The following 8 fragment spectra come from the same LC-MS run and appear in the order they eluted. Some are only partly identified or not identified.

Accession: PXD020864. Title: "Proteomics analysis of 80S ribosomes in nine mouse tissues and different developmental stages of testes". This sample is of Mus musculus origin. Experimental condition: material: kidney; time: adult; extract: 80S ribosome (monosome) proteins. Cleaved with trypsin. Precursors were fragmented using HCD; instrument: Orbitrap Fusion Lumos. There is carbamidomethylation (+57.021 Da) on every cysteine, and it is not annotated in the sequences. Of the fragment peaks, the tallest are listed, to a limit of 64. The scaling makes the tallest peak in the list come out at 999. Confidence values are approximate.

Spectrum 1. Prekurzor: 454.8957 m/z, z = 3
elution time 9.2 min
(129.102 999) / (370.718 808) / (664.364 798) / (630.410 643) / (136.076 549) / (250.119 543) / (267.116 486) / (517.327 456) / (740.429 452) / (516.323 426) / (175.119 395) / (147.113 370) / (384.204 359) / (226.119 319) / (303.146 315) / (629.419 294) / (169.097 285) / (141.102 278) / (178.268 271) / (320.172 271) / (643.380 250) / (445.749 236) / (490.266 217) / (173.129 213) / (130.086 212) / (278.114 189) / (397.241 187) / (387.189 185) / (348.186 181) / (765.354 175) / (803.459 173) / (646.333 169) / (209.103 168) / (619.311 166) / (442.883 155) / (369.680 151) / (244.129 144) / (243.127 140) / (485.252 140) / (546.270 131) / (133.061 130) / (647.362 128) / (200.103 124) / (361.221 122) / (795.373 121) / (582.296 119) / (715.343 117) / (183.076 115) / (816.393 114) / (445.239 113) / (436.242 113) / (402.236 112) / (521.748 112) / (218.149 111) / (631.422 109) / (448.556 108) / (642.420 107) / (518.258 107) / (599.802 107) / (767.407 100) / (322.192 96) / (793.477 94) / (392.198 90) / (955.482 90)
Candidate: AQAHEDIIHGSGK
Match confidence: high
Other contenders: none
Theoretical neutral mass: 1361.6688 Da
Bonds covered: 6 of 12
Neutral mass: 1361.665 Da
Annotation:
(129.102 999) <y_1-H2O> / (370.718 808) <?> / (664.364 798) <?> / (630.410 643) <?> / (136.076 549) <?> / (250.119 543) <?> / (267.116 486) <?> / (517.327 456) <?> / (740.429 452) <?> / (516.323 426) <?> / (175.119 395) <?> / (147.113 370) <y_1> / (384.204 359) <?> / (226.119 319) <?> / (303.146 315) <?> / (629.419 294) <?> / (169.097 285) <?> / (141.102 278) <?> / (178.268 271) <?> / (320.172 271) <?> / (643.380 250) <?> / (445.749 236) <?> / (490.266 217) <?> / (173.129 213) <?> / (130.086 212) <y_1-NH3> / (278.114 189) <?> / (397.241 187) <?> / (387.189 185) <?> / (348.186 181) <y_4> / (765.354 175) <b_7> / (803.459 173) <?> / (646.333 169) <?> / (209.103 168) <?> / (619.311 166) <?> / (442.883 155) <?> / (369.680 151) <?> / (244.129 144) <?> / (243.127 140) <y_5^2+> / (485.252 140) <y_5> / (546.270 131) <?> / (133.061 130) <?> / (647.362 128) <?> / (200.103 124) <b_2> / (361.221 122) <?> / (795.373 121) <?> / (582.296 119) <y_11^2+> / (715.343 117) <?> / (183.076 115) <b_2-NH3> / (816.393 114) <?> / (445.239 113) <?> / (436.242 113) <?> / (402.236 112) <?> / (521.748 112) <?> / (218.149 111) <?> / (631.422 109) <?> / (448.556 108) <?> / (642.420 107) <?> / (518.258 107) <?> / (599.802 107) <?> / (767.407 100) <?> / (322.192 96) <?> / (793.477 94) <?> / (392.198 90) <?> / (955.482 90) <y_9>

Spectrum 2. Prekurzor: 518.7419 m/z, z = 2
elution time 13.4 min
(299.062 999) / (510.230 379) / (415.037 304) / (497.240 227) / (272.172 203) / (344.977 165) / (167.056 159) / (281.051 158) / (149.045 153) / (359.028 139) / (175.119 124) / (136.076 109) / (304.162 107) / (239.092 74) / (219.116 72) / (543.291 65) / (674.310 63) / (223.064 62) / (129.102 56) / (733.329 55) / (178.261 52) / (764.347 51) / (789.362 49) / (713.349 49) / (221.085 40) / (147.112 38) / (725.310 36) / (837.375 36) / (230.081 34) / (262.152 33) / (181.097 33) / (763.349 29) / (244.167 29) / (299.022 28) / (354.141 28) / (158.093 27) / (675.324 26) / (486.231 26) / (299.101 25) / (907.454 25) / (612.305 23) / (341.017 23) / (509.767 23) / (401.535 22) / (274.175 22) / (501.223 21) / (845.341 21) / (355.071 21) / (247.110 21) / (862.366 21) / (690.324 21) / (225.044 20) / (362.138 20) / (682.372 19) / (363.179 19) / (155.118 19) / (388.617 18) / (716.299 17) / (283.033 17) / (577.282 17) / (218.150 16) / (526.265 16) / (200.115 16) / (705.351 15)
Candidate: [Carbamyl]-RYPSGEER
Match confidence: low
Other contenders: none
Neutral mass: 1035.469 Da
Annotation:
(299.062 999) <?> / (510.230 379) <precursor-NH3^2+> / (415.037 304) <?> / (497.240 227) <?> / (272.172 203) <?> / (344.977 165) <?> / (167.056 159) <?> / (281.051 158) <?> / (149.045 153) <?> / (359.028 139) <?> / (175.119 124) <y_1> / (136.076 109) <Imm-Y> / (304.162 107) <y_2> / (239.092 74) <?> / (219.116 72) <?> / (543.291 65) <?> / (674.310 63) <y_6> / (223.064 62) <?> / (129.102 56) <?> / (733.329 55) <b_6> / (178.261 52) <?> / (764.347 51) <?> / (789.362 49) <?> / (713.349 49) <?> / (221.085 40) <?> / (147.112 38) <?> / (725.310 36) <?> / (837.375 36) <y_7> / (230.081 34) <?> / (262.152 33) <?> / (181.097 33) <?> / (763.349 29) <?> / (244.167 29) <?> / (299.022 28) <?> / (354.141 28) <?> / (158.093 27) <y_1-NH3> / (675.324 26) <?> / (486.231 26) <?> / (299.101 25) <?> / (907.454 25) <?> / (612.305 23) <?> / (341.017 23) <?> / (509.767 23) <?> / (401.535 22) <?> / (274.175 22) <?> / (501.223 21) <?> / (845.341 21) <b_7-NH3> / (355.071 21) <?> / (247.110 21) <?> / (862.366 21) <b_7> / (690.324 21) <?> / (225.044 20) <?> / (362.138 20) <?> / (682.372 19) <?> / (363.179 19) <b_2> / (155.118 19) <?> / (388.617 18) <?> / (716.299 17) <b_6-NH3> / (283.033 17) <?> / (577.282 17) <?> / (218.150 16) <?> / (526.265 16) <?> / (200.115 16) <b_1> / (705.351 15) <?>

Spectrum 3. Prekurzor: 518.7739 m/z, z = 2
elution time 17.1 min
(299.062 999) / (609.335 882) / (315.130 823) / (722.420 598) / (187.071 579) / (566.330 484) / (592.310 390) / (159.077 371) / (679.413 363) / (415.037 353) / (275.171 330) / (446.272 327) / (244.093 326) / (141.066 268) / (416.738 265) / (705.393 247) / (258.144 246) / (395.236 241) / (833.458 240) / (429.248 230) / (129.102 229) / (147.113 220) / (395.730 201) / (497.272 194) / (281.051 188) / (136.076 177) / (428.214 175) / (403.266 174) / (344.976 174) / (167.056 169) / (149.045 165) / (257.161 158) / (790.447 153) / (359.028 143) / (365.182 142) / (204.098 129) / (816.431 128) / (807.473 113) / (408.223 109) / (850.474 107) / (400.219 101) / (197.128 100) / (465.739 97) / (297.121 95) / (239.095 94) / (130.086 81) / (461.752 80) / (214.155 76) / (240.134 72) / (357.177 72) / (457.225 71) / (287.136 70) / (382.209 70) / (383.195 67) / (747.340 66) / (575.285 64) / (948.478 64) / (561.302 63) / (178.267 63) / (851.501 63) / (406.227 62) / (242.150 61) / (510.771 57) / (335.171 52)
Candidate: ADQLYK[Carbamyl]QK
Match confidence: high
Other contenders: none
Theoretical neutral mass: 1035.5349 Da
Bonds covered: 6 of 7
Neutral mass: 1035.533 Da
Annotation:
(299.062 999) <?> / (609.335 882) <y_4> / (315.130 823) <b_3> / (722.420 598) <y_5> / (187.071 579) <b_2> / (566.330 484) <?> / (592.310 390) <y_4-NH3> / (159.077 371) <a_2> / (679.413 363) <?> / (415.037 353) <?> / (275.171 330) <y_2> / (446.272 327) <y_3> / (244.093 326) <internal DQ> / (141.066 268) <?> / (416.738 265) <?> / (705.393 247) <y_5-NH3> / (258.144 246) <y_2-NH3> / (395.236 241) <?> / (833.458 240) <y_6-NH3> / (429.248 230) <y_3-NH3> / (129.102 229) <y_1-H2O> / (147.113 220) <y_1> / (395.730 201) <?> / (497.272 194) <?> / (281.051 188) <?> / (136.076 177) <Imm-Y> / (428.214 175) <b_4> / (403.266 174) <?> / (344.976 174) <?> / (167.056 169) <?> / (149.045 165) <?> / (257.161 158) <y_2-H2O> / (790.447 153) <?> / (359.028 143) <?> / (365.182 142) <?> / (204.098 129) <?> / (816.431 128) <?> / (807.473 113) <?> / (408.223 109) <?> / (850.474 107) <y_6> / (400.219 101) <a_4> / (197.128 100) <?> / (465.739 97) <?> / (297.121 95) <b_3-H2O> / (239.095 94) <?> / (130.086 81) <y_1-NH3> / (461.752 80) <?> / (214.155 76) <internal QL-CO> / (240.134 72) <?> / (357.177 72) <internal DQL> / (457.225 71) <?> / (287.136 70) <a_3> / (382.209 70) <?> / (383.195 67) <?> / (747.340 66) <?> / (575.285 64) <?> / (948.478 64) <y_7-NH3> / (561.302 63) <?> / (178.267 63) <?> / (851.501 63) <?> / (406.227 62) <?> / (242.150 61) <internal QL> / (510.771 57) <?> / (335.171 52) <internal YK[Carbamyl]>

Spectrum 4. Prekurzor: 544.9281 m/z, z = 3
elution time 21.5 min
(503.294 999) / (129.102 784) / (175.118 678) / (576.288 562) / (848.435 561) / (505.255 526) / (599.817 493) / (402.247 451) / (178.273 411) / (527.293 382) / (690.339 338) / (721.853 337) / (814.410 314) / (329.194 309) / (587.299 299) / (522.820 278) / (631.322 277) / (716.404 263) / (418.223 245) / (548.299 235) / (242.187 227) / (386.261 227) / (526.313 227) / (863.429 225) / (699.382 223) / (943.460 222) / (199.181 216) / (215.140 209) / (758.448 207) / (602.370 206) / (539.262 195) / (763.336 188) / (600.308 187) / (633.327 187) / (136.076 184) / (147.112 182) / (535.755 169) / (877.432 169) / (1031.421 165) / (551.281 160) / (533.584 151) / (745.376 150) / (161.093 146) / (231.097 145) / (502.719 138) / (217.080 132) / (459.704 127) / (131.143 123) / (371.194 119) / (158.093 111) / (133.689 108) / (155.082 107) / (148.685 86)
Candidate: RFNSANEDN[Ammonia-loss]VTQVR
Match confidence: moderate
Other contenders: none
Neutral mass: 1631.762 Da
Annotation:
(503.294 999) <y_4> / (129.102 784) <?> / (175.118 678) <y_1> / (576.288 562) <b_5> / (848.435 561) <?> / (505.255 526) <b_4> / (599.817 493) <?> / (402.247 451) <y_3> / (178.273 411) <?> / (527.293 382) <?> / (690.339 338) <b_6> / (721.853 337) <?> / (814.410 314) <y_7> / (329.194 309) <?> / (587.299 299) <?> / (522.820 278) <?> / (631.322 277) <?> / (716.404 263) <?> / (418.223 245) <b_3> / (548.299 235) <a_5> / (242.187 227) <?> / (386.261 227) <?> / (526.313 227) <?> / (863.429 225) <?> / (699.382 223) <y_6> / (943.460 222) <y_8> / (199.181 216) <?> / (215.140 209) <?> / (758.448 207) <?> / (602.370 206) <y_5> / (539.262 195) <precursor-NH3^3+> / (763.336 188) <?> / (600.308 187) <?> / (633.327 187) <?> / (136.076 184) <?> / (147.112 182) <?> / (535.755 169) <?> / (877.432 169) <?> / (1031.421 165) <b_9> / (551.281 160) <?> / (533.584 151) <?> / (745.376 150) <?> / (161.093 146) <?> / (231.097 145) <?> / (502.719 138) <?> / (217.080 132) <?> / (459.704 127) <?> / (131.143 123) <?> / (371.194 119) <?> / (158.093 111) <y_1-NH3> / (133.689 108) <?> / (155.082 107) <?> / (148.685 86) <?>

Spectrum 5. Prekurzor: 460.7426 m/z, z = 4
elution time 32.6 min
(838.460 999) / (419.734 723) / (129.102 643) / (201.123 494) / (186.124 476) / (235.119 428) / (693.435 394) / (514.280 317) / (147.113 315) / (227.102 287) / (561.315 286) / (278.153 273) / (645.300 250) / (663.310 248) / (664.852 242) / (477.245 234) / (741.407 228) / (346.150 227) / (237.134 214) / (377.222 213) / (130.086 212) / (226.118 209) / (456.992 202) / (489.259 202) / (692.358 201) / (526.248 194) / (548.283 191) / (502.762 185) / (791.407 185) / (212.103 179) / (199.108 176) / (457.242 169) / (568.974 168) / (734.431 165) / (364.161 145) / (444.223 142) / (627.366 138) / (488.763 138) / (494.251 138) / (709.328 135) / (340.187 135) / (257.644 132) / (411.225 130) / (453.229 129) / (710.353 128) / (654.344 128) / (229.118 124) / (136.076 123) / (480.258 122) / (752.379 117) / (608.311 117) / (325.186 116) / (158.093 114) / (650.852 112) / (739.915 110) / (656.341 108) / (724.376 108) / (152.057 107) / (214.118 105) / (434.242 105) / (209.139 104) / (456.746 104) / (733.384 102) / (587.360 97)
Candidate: no peptide assigned
Neutral mass: 1838.941 Da

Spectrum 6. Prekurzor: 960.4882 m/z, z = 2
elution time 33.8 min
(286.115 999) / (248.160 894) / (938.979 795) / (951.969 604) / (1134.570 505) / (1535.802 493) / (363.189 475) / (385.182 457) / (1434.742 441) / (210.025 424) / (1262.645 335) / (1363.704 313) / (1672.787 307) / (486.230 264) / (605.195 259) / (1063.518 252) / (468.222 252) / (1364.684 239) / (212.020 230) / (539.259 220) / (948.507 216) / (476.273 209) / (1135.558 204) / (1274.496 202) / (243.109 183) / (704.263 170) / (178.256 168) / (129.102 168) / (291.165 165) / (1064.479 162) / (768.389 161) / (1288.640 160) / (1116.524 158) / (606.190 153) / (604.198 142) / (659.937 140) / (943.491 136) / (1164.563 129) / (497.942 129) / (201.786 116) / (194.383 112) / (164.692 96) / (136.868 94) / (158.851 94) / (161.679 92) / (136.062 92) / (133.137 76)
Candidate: [Carbamyl]-NQVTATKADGSTQVIDTK
Match confidence: high
Other contenders: none
Theoretical neutral mass: 1918.9596 Da
Bonds covered: 12 of 17
Neutral mass: 1918.962 Da
Annotation:
(286.115 999) <b_2> / (248.160 894) <y_2> / (938.979 795) <?> / (951.969 604) <precursor-NH3^2+> / (1134.570 505) <y_11> / (1535.802 493) <y_15> / (363.189 475) <y_3> / (385.182 457) <b_3> / (1434.742 441) <y_14> / (210.025 424) <?> / (1262.645 335) <y_12> / (1363.704 313) <y_13> / (1672.787 307) <b_16> / (486.230 264) <b_4> / (605.195 259) <?> / (1063.518 252) <y_10> / (468.222 252) <b_4-H2O> / (1364.684 239) <?> / (212.020 230) <?> / (539.259 220) <b_5-H2O> / (948.507 216) <y_9> / (476.273 209) <y_4> / (1135.558 204) <?> / (1274.496 202) <?> / (243.109 183) <?> / (704.263 170) <?> / (178.256 168) <?> / (129.102 168) <y_1-H2O> / (291.165 165) <?> / (1064.479 162) <?> / (768.389 161) <y_15^2+> / (1288.640 160) <?> / (1116.524 158) <b_11> / (606.190 153) <?> / (604.198 142) <?> / (659.937 140) <?> / (943.491 136) <?> / (1164.563 129) <?> / (497.942 129) <?> / (201.786 116) <?> / (194.383 112) <?> / (164.692 96) <?> / (136.868 94) <?> / (158.851 94) <?> / (161.679 92) <?> / (136.062 92) <?> / (133.137 76) <?>

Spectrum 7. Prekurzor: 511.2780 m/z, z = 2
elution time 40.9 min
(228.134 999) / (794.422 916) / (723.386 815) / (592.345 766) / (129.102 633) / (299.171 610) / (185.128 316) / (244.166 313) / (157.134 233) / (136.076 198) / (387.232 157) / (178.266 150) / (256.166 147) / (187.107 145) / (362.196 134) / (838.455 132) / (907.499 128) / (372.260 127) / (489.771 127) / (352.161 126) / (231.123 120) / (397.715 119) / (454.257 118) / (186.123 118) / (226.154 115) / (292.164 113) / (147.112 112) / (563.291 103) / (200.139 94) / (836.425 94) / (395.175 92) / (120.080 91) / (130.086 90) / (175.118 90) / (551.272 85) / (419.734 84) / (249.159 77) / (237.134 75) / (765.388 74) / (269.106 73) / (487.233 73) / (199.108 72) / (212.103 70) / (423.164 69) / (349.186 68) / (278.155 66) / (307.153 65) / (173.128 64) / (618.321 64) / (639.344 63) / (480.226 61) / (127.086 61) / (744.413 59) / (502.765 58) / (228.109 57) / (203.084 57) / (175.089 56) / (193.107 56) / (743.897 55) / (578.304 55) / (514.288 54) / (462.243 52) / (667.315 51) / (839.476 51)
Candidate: [Carbamyl]-ALAMGYKPK
Match confidence: high
Other contenders: none
Theoretical neutral mass: 1020.5426 Da
Bonds covered: 8 of 8
Neutral mass: 1020.541 Da
Annotation:
(228.134 999) <b_2> / (794.422 916) <y_7> / (723.386 815) <y_6> / (592.345 766) <y_5> / (129.102 633) <y_1-H2O> / (299.171 610) <b_3> / (185.128 316) <internal LA> / (244.166 313) <y_2> / (157.134 233) <internal LA-CO> / (136.076 198) <Imm-Y> / (387.232 157) <?> / (178.266 150) <?> / (256.166 147) <?> / (187.107 145) <?> / (362.196 134) <y_6^2+> / (838.455 132) <?> / (907.499 128) <y_8> / (372.260 127) <y_3> / (489.771 127) <?> / (352.161 126) <?> / (231.123 120) <?> / (397.715 119) <y_7^2+> / (454.257 118) <y_8^2+> / (186.123 118) <?> / (226.154 115) <y_2-H2O> / (292.164 113) <internal YK> / (147.112 112) <y_1> / (563.291 103) <?> / (200.139 94) <a_2> / (836.425 94) <?> / (395.175 92) <?> / (120.080 91) <?> / (130.086 90) <y_1-NH3> / (175.118 90) <?> / (551.272 85) <?> / (419.734 84) <?> / (249.159 77) <?> / (237.134 75) <?> / (765.388 74) <?> / (269.106 73) <?> / (487.233 73) <b_5> / (199.108 72) <?> / (212.103 70) <?> / (423.164 69) <?> / (349.186 68) <internal GYK> / (278.155 66) <?> / (307.153 65) <?> / (173.128 64) <?> / (618.321 64) <?> / (639.344 63) <?> / (480.226 61) <internal MGYK> / (127.086 61) <?> / (744.413 59) <?> / (502.765 58) <precursor-NH3^2+> / (228.109 57) <?> / (203.084 57) <internal AM> / (175.089 56) <internal AM-CO> / (193.107 56) <?> / (743.897 55) <?> / (578.304 55) <?> / (514.288 54) <?> / (462.243 52) <?> / (667.315 51) <?> / (839.476 51) <?>

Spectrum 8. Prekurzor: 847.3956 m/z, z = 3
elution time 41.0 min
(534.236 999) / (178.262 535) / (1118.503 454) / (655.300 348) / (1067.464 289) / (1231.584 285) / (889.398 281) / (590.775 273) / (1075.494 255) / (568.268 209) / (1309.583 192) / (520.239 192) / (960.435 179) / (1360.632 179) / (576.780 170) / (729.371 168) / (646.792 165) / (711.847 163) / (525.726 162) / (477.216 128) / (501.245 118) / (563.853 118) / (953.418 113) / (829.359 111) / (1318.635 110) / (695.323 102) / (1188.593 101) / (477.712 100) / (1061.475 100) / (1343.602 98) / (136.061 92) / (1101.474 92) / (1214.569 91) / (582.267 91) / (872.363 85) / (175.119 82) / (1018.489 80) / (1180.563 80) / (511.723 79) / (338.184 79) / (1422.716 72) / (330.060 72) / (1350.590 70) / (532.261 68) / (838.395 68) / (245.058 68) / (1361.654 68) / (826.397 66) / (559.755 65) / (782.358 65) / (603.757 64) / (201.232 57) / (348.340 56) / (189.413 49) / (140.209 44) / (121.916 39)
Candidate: TGVHHYSGNNIELGTACGK[Carbamyl]YYR
Match confidence: high
Other contenders: none
Theoretical neutral mass: 2539.1663 Da
Bonds covered: 15 of 21
Neutral mass: 2539.165 Da
Annotation:
(534.236 999) <b_10^2+> / (178.262 535) <?> / (1118.503 454) <y_9> / (655.300 348) <b_12^2+> / (1067.464 289) <b_10> / (1231.584 285) <y_10> / (889.398 281) <y_6> / (590.775 273) <b_11^2+> / (1075.494 255) <?> / (568.268 209) <?> / (1309.583 192) <b_12> / (520.239 192) <?> / (960.435 179) <y_7> / (1360.632 179) <y_11> / (576.780 170) <?> / (729.371 168) <y_5> / (646.792 165) <b_12-NH3^2+> / (711.847 163) <b_13^2+> / (525.726 162) <b_10-NH3^2+> / (477.216 128) <b_9^2+> / (501.245 118) <y_3> / (563.853 118) <?> / (953.418 113) <b_9> / (829.359 111) <?> / (1318.635 110) <?> / (695.323 102) <b_6> / (1188.593 101) <?> / (477.712 100) <?> / (1061.475 100) <y_8> / (1343.602 98) <y_11-NH3> / (136.061 92) <?> / (1101.474 92) <y_9-NH3> / (1214.569 91) <y_10-NH3> / (582.267 91) <b_11-NH3^2+> / (872.363 85) <y_6-NH3> / (175.119 82) <y_1> / (1018.489 80) <?> / (1180.563 80) <b_11> / (511.723 79) <?> / (338.184 79) <y_2> / (1422.716 72) <?> / (330.060 72) <?> / (1350.590 70) <?> / (532.261 68) <b_5> / (838.395 68) <?> / (245.058 68) <?> / (1361.654 68) <?> / (826.397 66) <b_16^2+> / (559.755 65) <y_9^2+> / (782.358 65) <b_7> / (603.757 64) <?> / (201.232 57) <?> / (348.340 56) <?> / (189.413 49) <?> / (140.209 44) <?> / (121.916 39) <?>